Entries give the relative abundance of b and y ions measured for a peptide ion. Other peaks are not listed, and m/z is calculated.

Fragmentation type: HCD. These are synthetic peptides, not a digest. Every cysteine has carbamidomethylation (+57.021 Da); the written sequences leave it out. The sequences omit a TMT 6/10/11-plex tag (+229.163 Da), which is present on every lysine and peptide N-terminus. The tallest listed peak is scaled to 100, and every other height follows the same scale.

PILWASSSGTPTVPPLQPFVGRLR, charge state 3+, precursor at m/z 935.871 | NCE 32
[
1) (175.119 | 20) = y1
2) (440.307 | 20) = b2
3) (553.391 | 20) = b3
4) (640.385 | 100) = y11 2+
5) (739.470 | 20) = b4
6) (788.970 | 20) = y14 2+
7) (810.508 | 20) = b5
8) (844.515 | 10) = y7
9) (897.540 | 10) = b6
10) (1127.111 | 20) = y21 2+
11) (1229.673 | 30) = b10
12) (1279.763 | 30) = y11
13) (1326.725 | 10) = b11
]

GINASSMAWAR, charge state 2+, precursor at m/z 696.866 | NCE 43
[
1) (175.119 | 100) = y1
2) (246.156 | 13) = y2
3) (287.192 | 62) = b1
4) (400.276 | 19) = b2
5) (432.235 | 8) = y3
6) (503.272 | 11) = y4
7) (514.319 | 45) = b3
8) (585.356 | 21) = b4
9) (634.313 | 5) = y5
10) (672.388 | 23) = b5
11) (721.345 | 4) = y6
12) (759.420 | 56) = b6
13) (808.377 | 6) = y7
14) (879.414 | 8) = y8
15) (890.460 | 29) = b7
16) (961.497 | 25) = b8
17) (993.457 | 13) = y9
18) (1106.541 | 7) = y10
]

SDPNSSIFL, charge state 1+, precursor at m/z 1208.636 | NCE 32
[
1) (279.170 | 1) = y2
2) (317.202 | 8) = b1
3) (432.229 | 100) = b2
4) (529.282 | 2) = b3
5) (643.325 | 10) = b4
6) (730.357 | 11) = b5
7) (777.414 | 3) = y7
8) (817.389 | 32) = b6
9) (930.473 | 22) = b7
10) (1077.541 | 14) = b8
]

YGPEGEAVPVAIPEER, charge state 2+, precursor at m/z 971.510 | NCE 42
[
1) (175.119 | 100) = y1
2) (304.162 | 90) = y2
3) (393.234 | 72) = b1
4) (433.204 | 3) = y3
5) (450.255 | 46) = b2
6) (530.257 | 67) = y4
7) (547.308 | 3) = b3
8) (643.341 | 11) = y5
9) (676.350 | 28) = b4
10) (714.378 | 10) = y6
11) (733.372 | 21) = b5
12) (813.446 | 3) = y7
13) (862.414 | 59) = b6
14) (910.499 | 33) = y8
15) (933.452 | 62) = b7
16) (1009.568 | 6) = y9
17) (1032.520 | 26) = b8
18) (1080.605 | 10) = y10
19) (1129.573 | 2) = b9
20) (1209.647 | 2) = y11
21) (1228.641 | 3) = b10
22) (1266.669 | 9) = y12
23) (1299.678 | 2) = b11
24) (1492.764 | 2) = y14
25) (1549.786 | 2) = y15
26) (1767.900 | 1) = b15
]

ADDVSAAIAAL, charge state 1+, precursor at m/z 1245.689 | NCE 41
[
1) (301.207 | 11) = b1
2) (416.234 | 27) = b2
3) (531.261 | 100) = b3
4) (630.330 | 20) = b4
5) (717.362 | 40) = b5
6) (788.399 | 34) = b6
7) (859.436 | 21) = b7
8) (972.520 | 2) = b8
]

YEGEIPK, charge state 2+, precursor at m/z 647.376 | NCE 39
[
1) (376.276 | 22) = y1
2) (393.234 | 25) = b1
3) (473.328 | 100) = y2
4) (522.276 | 23) = b2
5) (579.298 | 23) = b3
6) (586.413 | 7) = y3
7) (708.340 | 88) = b4
8) (772.477 | 4) = y5
9) (821.424 | 16) = b5
10) (901.519 | 3) = y6
]

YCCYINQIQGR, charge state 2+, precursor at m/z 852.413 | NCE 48
[
1) (175.119 | 60) = y1
2) (232.140 | 29) = y2
3) (360.199 | 17) = y3
4) (393.234 | 71) = b1
5) (473.283 | 13) = y4
6) (553.264 | 63) = b2
7) (601.342 | 9) = y5
8) (713.295 | 100) = b3
9) (715.385 | 9) = y6
10) (828.469 | 13) = y7
11) (876.358 | 56) = b4
12) (989.442 | 17) = b5
13) (991.532 | 6) = y8
14) (1103.485 | 10) = b6
]

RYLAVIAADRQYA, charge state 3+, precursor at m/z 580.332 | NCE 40
[
1) (275.171 | 9) = b2 2+
2) (331.713 | 20) = b3 2+
3) (367.232 | 52) = b4 2+
4) (386.271 | 10) = b1
5) (416.766 | 42) = b5 2+
6) (473.308 | 45) = b6 2+
7) (508.826 | 31) = b7 2+
8) (537.278 | 35) = y4
9) (544.345 | 13) = b8 2+
10) (601.858 | 22) = b9 2+
11) (652.305 | 16) = y5
12) (662.419 | 10) = b3
13) (723.342 | 52) = y6
14) (733.456 | 41) = b4
15) (794.379 | 100) = y7
16) (832.524 | 36) = b5
17) (907.463 | 33) = y8
]

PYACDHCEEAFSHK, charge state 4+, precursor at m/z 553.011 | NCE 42
[
1) (257.171 | 35) = y2 2+
2) (300.687 | 13) = y3 2+
3) (376.276 | 100) = y1
4) (409.740 | 3) = y5 2+
5) (487.224 | 18) = b6 2+
6) (490.286 | 24) = b2
7) (513.335 | 33) = y2
8) (561.323 | 16) = b3
9) (567.239 | 23) = b7 2+
10) (600.367 | 24) = y3
11) (631.760 | 27) = b8 2+
12) (696.281 | 37) = b9 2+
13) (721.354 | 7) = b4
14) (731.800 | 12) = b10 2+
15) (747.435 | 7) = y4
16) (836.381 | 40) = b5
17) (947.515 | 3) = y6
18) (973.440 | 9) = b6
]

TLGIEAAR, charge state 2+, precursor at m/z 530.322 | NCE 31
[
1) (175.119 | 83) = y1
2) (317.193 | 75) = y3
3) (331.218 | 18) = b1
4) (444.302 | 10) = b2
5) (501.323 | 31) = b3
6) (614.407 | 39) = b4
7) (616.341 | 38) = y6
8) (729.425 | 42) = y7
9) (743.450 | 100) = b5
10) (814.487 | 83) = b6
11) (885.524 | 67) = b7
]

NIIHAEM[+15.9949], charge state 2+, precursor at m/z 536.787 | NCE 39
[
1) (166.053 | 20) = y1
2) (295.096 | 3) = y2
3) (344.213 | 16) = b1
4) (354.224 | 80) = b4 2+
5) (366.133 | 4) = y3
6) (389.742 | 21) = b5 2+
7) (454.264 | 14) = b6 2+
8) (457.297 | 55) = b2
9) (503.192 | 3) = y4
10) (570.381 | 100) = b3
11) (707.440 | 15) = b4
12) (778.477 | 3) = b5
]

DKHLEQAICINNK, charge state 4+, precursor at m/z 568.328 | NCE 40
[
1) (280.509 | 3) = b3 3+
2) (318.204 | 4) = b4 3+
3) (345.197 | 8) = b1
4) (351.731 | 4) = b2 2+
5) (361.218 | 15) = b5 3+
6) (376.276 | 28) = y1
7) (403.905 | 52) = b6 3+
8) (420.261 | 46) = b3 2+
9) (427.584 | 19) = b7 3+
10) (476.803 | 23) = b4 2+
11) (490.319 | 27) = y2
12) (541.324 | 70) = b5 2+
13) (604.362 | 48) = y3
14) (605.353 | 100) = b6 2+
15) (640.872 | 90) = b7 2+
16) (697.414 | 17) = b8 2+
17) (702.455 | 2) = b2
18) (717.446 | 13) = y4
19) (777.429 | 3) = b9 2+
20) (839.514 | 3) = b3
21) (877.476 | 12) = y5
22) (1081.641 | 2) = b5
23) (1280.736 | 1) = b7
]

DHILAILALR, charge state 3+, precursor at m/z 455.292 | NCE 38
[
1) (175.119 | 14) = y1
2) (241.632 | 13) = b2 2+
3) (288.203 | 2) = y2
4) (298.174 | 10) = b3 2+
5) (345.197 | 29) = b1
6) (354.716 | 7) = b4 2+
7) (359.240 | 10) = y3
8) (390.234 | 5) = b5 2+
9) (472.324 | 21) = y4
10) (482.256 | 100) = b2
11) (585.408 | 15) = y5
12) (595.340 | 16) = b3
13) (656.445 | 33) = y6
14) (708.424 | 3) = b4
15) (769.529 | 17) = y7
16) (779.461 | 3) = b5
]